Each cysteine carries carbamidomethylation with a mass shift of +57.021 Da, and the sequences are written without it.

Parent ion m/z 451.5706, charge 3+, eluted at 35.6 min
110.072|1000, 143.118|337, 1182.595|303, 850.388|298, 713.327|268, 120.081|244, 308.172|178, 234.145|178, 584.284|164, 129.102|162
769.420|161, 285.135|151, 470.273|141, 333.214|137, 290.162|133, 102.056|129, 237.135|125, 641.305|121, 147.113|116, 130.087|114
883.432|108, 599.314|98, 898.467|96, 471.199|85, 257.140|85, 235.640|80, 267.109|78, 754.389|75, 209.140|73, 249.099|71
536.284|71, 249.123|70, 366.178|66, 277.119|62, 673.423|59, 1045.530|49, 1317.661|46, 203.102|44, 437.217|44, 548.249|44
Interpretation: GIHFEGLEHVSK (prob. 99%)
Mods: none; Calculated monoisotopic mass: 1351.6884 Da; Share of listed intensity explained: 86%; Cleavages seen: 10 of 11; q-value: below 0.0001; Order not shown by the fragments: G1-I2
Peak annotations: 110.072 is immonium H, 143.118 is a_2, 1182.595 is y_10, 120.081 is immonium F, 308.172 is b_3, 234.145 is y_2, 584.284 is b_5, 129.102 is y_1-18, 769.420 is y_7, 285.135 is internal-HF, 470.273 is y_4, 333.214 is y_3, 290.162 is b_3-18, 102.056 is immonium E, 237.135 is internal-HV, 641.305 is b_6, 147.113 is y_1, 130.087 is y_1-17, 883.432 is b_8, 599.314 is y_5, 898.467 is y_8, 471.199 is internal-HFEG, 257.140 is internal-HF-28, 235.640 is y_4^2+, 267.109 is internal-EH, 754.389 is b_7, 209.140 is internal-HV-28, 249.099 is internal-EH-18, 249.123 is internal-FE-28, 366.178 is internal-EHV, 277.119 is internal-FE, 1045.530 is y_9, 437.217 is internal-GLEH

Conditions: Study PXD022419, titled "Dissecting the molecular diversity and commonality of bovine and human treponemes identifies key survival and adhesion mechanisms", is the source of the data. Conditions of this sample: organism: Treponema phagedenis; material: cell pellet. The enzyme used for digestion was trypsin. Analysis was carried out on Q Exactive.